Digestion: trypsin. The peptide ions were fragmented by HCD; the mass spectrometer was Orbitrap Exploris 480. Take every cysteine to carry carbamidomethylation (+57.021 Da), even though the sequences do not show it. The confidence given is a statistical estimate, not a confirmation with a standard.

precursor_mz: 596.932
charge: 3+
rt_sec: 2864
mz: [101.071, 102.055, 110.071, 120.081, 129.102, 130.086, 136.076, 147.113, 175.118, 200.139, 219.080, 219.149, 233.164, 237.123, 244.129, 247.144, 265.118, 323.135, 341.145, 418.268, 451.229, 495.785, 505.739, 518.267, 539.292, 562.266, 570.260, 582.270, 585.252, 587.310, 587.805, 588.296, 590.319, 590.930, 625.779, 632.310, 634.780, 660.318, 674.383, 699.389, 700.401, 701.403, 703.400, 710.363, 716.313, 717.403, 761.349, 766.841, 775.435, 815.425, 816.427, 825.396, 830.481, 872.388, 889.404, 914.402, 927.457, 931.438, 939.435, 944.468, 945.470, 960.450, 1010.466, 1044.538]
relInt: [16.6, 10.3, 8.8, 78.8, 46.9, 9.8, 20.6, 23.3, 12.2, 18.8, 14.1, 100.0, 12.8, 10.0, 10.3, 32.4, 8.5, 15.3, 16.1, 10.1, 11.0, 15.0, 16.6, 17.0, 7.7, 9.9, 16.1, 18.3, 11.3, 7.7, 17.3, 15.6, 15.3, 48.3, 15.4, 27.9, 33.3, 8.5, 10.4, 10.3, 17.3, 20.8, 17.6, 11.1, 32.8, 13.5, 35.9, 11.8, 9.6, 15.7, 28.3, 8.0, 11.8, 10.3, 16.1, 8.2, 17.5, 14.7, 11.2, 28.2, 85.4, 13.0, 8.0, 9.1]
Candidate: QGATYEEANDKMFER - 0.99
PTMs: none
Chemical formula: C75H113N21O28S
Intensity explained: 31%
Bond coverage: 11 of 14
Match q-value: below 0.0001
Precursor neutral mass: 1787.774 Da
Marked peaks: 101.071 -> a1; 102.055 -> imm E; 120.081 -> imm F; 136.076 -> imm Y; 175.118 -> y1; 341.145 -> b4-NH3; 451.229 -> y3; 505.739 -> y8++; 570.260 -> y9++; 582.270 -> y4; 590.930 -> precursor-H2O+++; 625.779 -> y10-H2O++; 634.780 -> y10++; 710.363 -> y5; 716.313 -> y11++; 766.841 -> y12++; 825.396 -> y6; 939.435 -> y7; 1010.466 -> y8
Further peaks fit a co-eluting peptide: NIKYPTIAQENGTQGR, 3+, precursor 597.31. Ions: 518.267 -> y5; 632.310 -> y6; 761.349 -> y7; 830.481 -> b7; 889.404 -> y8; 960.450 -> y9